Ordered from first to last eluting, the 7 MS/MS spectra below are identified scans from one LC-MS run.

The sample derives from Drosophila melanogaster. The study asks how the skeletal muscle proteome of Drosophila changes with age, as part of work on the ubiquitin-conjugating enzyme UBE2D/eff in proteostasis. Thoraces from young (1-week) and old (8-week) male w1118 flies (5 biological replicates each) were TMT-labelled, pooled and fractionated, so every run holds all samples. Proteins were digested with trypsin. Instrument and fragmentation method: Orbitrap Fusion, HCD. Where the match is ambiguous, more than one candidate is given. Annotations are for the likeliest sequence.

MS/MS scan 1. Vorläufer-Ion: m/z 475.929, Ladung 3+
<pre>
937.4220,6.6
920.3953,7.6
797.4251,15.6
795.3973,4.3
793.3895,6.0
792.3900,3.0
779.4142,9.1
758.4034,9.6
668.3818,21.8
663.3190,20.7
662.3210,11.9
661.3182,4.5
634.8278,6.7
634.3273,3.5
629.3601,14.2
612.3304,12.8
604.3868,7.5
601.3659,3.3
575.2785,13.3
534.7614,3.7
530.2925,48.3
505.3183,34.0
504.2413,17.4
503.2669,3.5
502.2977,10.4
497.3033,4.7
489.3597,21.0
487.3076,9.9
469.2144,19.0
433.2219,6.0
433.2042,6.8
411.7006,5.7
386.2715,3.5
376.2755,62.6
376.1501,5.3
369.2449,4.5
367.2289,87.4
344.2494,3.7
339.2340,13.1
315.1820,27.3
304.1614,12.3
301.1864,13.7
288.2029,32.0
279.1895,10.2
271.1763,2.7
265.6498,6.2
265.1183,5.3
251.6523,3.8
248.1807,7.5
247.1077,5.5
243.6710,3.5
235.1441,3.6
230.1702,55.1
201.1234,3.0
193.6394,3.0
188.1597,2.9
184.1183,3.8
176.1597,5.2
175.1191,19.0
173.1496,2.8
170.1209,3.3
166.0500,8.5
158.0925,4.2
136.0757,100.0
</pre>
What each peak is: imm. Y (136.08), b1++ (184.12), intact tag (230.17), b2++ (265.65), b3++ (315.18), a1 (339.23), b1 (367.23), y1 (376.28), y2-H2O (487.31), a2 (502.30), y2 (505.32), b2 (530.29), a3 (601.37), b3 (629.36), y3 (668.38), b4 (758.40), y4-H2O (779.41), y4 (797.43)
Leading candidate: (+229.16)-HYVEYEK(+229.16) (confidence 0.99)
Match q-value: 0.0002; Protein: Serine/threonine-protein kinase Wnk (Wnk, M9PGC5)

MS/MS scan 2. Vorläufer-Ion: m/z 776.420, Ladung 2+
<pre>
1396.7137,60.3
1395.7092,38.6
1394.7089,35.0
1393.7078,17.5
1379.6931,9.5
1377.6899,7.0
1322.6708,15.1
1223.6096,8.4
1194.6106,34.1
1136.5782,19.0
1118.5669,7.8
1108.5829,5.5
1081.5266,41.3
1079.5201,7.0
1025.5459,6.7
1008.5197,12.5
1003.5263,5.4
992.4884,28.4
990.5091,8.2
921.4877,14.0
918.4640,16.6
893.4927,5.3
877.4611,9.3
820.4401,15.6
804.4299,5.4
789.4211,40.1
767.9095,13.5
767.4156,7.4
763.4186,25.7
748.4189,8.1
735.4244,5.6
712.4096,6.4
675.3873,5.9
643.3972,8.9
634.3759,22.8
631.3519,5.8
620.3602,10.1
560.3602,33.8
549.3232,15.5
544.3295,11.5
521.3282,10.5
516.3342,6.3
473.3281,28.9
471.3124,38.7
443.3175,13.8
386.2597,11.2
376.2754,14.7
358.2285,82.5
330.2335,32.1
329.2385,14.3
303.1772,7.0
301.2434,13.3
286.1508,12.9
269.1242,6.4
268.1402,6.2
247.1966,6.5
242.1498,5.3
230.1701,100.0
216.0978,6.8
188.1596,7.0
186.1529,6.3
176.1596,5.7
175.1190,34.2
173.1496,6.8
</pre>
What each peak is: intact tag (230.17), a1 (301.24), b1 (329.24), y1 (376.28), b2 (386.26), y2 (473.33), a3 (521.33), b3 (549.32), y3 (560.36), b4 (620.36), y4 (675.39), b5 (748.42), prec-H2O++ (767.42), prec-NH3++ (767.91), y5 (804.43), b6 (877.46), b7 (992.49), y7 (1003.53), b8 (1079.52), y9 (1223.61)
Leading candidate: (+229.16)-VGYAQEDSPK(+229.16) (confidence 0.90)
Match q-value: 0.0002; Protein: Brahma associated protein 55kD (Bap55, Q7K012)

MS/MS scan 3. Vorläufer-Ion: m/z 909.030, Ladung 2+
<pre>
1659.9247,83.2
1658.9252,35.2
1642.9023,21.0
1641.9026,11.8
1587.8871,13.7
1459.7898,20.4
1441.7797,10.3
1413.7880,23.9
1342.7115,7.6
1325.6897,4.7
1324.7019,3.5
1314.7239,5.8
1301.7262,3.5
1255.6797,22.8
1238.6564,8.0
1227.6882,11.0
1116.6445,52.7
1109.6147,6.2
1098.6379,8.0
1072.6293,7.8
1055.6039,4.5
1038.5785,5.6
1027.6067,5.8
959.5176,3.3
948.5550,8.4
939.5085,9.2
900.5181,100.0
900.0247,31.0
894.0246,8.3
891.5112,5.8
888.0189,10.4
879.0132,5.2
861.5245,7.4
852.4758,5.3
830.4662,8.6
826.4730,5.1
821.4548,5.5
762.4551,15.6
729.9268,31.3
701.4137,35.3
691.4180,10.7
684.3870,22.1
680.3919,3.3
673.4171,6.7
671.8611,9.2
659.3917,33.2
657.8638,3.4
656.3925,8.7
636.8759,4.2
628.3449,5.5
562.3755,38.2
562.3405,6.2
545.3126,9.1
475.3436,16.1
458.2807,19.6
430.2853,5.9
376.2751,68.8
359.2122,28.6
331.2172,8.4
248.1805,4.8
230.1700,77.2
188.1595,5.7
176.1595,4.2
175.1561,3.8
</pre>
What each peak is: intact tag (230.17), a1 (331.22), b1 (359.21), y1 (376.28), a2 (430.29), b2 (458.28), y2 (475.34), b3 (545.31), y3 (562.38), b10++ (628.34), y10++ (636.88), b11++ (671.86), a4 (673.42), y11++ (680.39), b4-NH3 (684.39), y4 (691.42), b4 (701.41), y12++ (729.93), y5 (762.46), b6-NH3 (852.48), y6 (861.52), prec-H2O++ (900.02), prec-NH3++ (900.52), b7-NH3 (939.51), y7 (948.56), a8 (1027.61), b8-NH3 (1038.58), b8 (1055.60), y9-H2O (1098.64), b9-NH3 (1109.61), y9 (1116.64), a10 (1227.69), b10-NH3 (1238.66), b10 (1255.68), a11 (1314.72), b11-H2O (1324.70), b11-NH3 (1325.69), b11 (1342.71), a12 (1413.79), b12 (1441.78)
Leading candidate: (+229.16)-EVSRPASVAESVK(+229.16) (confidence 0.99)
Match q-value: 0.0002; Protein: Microtubule-associated protein futsch (futsch, Q9W596)

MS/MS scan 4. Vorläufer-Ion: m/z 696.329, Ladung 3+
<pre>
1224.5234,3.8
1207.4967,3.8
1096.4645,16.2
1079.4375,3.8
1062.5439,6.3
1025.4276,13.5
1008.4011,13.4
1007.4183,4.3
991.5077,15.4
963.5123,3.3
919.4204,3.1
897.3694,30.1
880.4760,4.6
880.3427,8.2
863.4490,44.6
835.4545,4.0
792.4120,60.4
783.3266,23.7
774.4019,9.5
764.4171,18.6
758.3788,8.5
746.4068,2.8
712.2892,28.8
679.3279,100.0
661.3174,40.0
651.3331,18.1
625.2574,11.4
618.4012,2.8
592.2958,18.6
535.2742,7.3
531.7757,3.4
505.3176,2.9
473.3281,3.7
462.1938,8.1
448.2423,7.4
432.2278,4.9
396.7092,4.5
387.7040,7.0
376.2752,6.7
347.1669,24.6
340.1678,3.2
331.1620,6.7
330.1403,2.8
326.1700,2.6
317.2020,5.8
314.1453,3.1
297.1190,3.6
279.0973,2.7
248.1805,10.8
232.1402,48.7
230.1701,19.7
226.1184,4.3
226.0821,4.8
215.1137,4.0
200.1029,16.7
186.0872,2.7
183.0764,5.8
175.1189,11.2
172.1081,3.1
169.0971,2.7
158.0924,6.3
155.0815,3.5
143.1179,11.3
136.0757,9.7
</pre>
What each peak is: imm. Y (136.08), y1-NH3 (158.09), internal-AQ-CO (172.11), y1 (175.12), internal-NA (186.09), internal-AQ (200.10), y2-NH3 (215.11), intact tag (230.17), y2 (232.14), internal-YD (279.10), internal-AQN (314.15), b1 (317.20), y3-NH3 (330.14), y3 (347.17), b2 (448.24), y4 (462.19), b3 (535.27), b4 (592.30), y5 (625.26), a5 (651.33), b5-H2O (661.32), b5 (679.33), y6 (712.29), a6 (764.42), b6-H2O (774.40), y7 (783.33), b6 (792.41), a7 (835.45), b7 (863.45), y8-NH3 (880.34), y8 (897.37), a8 (963.51), b8 (991.51), y9-H2O (1007.42), y9-NH3 (1008.40), y9 (1025.43), b9 (1062.54), y10-NH3 (1079.44), y10 (1096.46), y11-NH3 (1207.50), y11 (1224.52)
Leading candidate: (+229.16)-SMSGSLAQAQNASYDDGR (confidence 0.99)
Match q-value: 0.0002; Protein: Phosphatidylinositol 4-kinase alpha (Pi4KIIIalpha, Q9U1K8)

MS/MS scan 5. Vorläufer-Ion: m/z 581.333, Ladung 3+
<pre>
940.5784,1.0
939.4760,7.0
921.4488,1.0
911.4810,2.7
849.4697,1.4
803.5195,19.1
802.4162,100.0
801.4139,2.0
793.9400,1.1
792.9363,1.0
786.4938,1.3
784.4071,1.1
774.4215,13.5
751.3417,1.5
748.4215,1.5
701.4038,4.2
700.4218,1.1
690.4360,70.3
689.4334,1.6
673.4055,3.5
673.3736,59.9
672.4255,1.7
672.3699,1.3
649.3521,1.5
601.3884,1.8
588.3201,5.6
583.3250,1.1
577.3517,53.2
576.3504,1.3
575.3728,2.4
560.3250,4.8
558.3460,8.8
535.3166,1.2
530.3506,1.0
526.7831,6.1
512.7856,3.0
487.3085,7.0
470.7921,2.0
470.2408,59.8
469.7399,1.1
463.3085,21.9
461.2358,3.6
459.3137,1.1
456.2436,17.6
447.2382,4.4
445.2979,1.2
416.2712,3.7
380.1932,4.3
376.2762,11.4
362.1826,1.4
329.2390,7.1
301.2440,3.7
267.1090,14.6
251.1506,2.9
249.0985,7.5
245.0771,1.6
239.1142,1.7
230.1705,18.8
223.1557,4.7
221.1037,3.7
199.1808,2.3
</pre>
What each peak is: y2-H2O++ (223.16), intact tag (230.17), internal-EH-CO (239.11), internal-DE (245.08), internal-EH-H2O (249.10), internal-HI (251.15), internal-EH (267.11), a1 (301.24), b1 (329.24), internal-EHI-H2O (362.18), y1 (376.28), internal-EHI (380.19), b2 (416.27), y2-H2O (445.30), a3 (459.31), b7-H2O++ (461.24), y2 (463.31), b7++ (470.24), y6++ (470.79), b3 (487.31), b8++ (526.78), a4 (530.35), y7++ (535.32), b4 (558.35), y3-NH3 (560.33), y3 (577.35), b9++ (583.33), y4-H2O (672.43), b5 (673.37), y4-NH3 (673.41), y4 (690.44), a6 (774.42), b6-H2O (784.41), y5-NH3 (786.49), b6 (802.42), y5 (803.52), a7 (911.48), b7 (939.48), y6 (940.58)
Leading candidate: (+229.16)-VSAADEHIINSK(+229.16) (confidence 0.99)
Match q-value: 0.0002; Protein: RNA-binding protein squid (sqd, Q08473)

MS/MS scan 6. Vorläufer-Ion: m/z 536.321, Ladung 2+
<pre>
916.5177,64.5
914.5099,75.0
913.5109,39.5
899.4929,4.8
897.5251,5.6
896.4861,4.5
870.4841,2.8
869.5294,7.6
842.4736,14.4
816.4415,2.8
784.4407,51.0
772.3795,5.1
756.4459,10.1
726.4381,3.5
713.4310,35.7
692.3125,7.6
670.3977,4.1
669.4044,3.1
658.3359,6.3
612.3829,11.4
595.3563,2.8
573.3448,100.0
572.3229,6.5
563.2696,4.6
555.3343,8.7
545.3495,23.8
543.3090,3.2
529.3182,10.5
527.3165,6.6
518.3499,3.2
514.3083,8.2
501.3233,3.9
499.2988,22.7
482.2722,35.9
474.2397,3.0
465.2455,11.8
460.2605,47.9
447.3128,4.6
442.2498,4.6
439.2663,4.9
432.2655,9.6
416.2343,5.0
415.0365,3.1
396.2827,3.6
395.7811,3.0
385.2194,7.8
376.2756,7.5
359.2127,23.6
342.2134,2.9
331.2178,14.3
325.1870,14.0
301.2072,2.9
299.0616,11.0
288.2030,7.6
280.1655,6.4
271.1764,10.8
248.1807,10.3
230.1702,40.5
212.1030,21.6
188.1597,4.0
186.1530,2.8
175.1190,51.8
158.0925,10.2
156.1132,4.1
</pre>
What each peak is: y1-NH3 (158.09), y1 (175.12), internal-PN (212.10), intact tag (230.17), y2-NH3 (271.18), y2 (288.20), internal-LPN (325.19), a1 (331.22), b1 (359.21), y3-NH3 (385.22), a2 (432.27), b2-H2O (442.25), b2 (460.26), y4-NH3 (482.27), y4 (499.30), prec-H2O++ (527.32), a3 (545.35), b3-H2O (555.33), b3 (573.34), y5-NH3 (595.36), y5 (612.38), b4 (670.40), y6 (713.43), a5 (756.45), b5 (784.44), a6 (869.53), b6 (897.53)
Leading candidate: (+229.16)-ETLPNLR (confidence 0.99)
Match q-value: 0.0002

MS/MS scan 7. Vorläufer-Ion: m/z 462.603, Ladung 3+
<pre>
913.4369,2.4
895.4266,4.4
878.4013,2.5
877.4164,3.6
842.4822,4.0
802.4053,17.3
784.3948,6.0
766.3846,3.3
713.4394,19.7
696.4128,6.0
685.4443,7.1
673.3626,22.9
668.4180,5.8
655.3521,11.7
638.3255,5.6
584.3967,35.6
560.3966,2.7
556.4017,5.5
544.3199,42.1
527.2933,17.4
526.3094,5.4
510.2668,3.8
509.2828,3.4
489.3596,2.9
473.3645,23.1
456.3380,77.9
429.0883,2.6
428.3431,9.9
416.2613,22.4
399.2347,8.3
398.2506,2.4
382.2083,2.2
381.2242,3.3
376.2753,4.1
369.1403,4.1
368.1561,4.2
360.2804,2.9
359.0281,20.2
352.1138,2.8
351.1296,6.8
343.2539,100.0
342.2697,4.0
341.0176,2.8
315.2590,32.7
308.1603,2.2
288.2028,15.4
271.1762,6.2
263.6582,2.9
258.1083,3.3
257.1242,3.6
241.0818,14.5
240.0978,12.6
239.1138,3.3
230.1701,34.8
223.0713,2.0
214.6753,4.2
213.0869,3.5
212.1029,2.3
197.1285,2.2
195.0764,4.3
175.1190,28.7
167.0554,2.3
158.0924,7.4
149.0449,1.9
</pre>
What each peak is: y1-NH3 (158.09), y1 (175.12), intact tag (230.17), internal-QE-H2O (240.10), internal-QQ (257.12), internal-QE (258.11), y2-NH3 (271.18), y2 (288.20), a1 (315.26), b1 (343.25), y3-H2O (398.25), y3-NH3 (399.23), y3 (416.26), a2 (428.34), b2 (456.34), y4-H2O (526.31), y4-NH3 (527.29), y4 (544.32), a3 (556.40), b3 (584.40), y5-H2O (655.35), y5 (673.36), a4 (685.44), b4-NH3 (696.41), b4 (713.44), y6-H2O (784.39), y6 (802.41), b5 (842.48), y7-NH3 (913.44)
Leading candidate: (+229.16)-IIQEEQQLR (confidence 0.99)
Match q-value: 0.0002; Protein: Muscle-specific protein 300 kDa (Msp300, M9MRD1)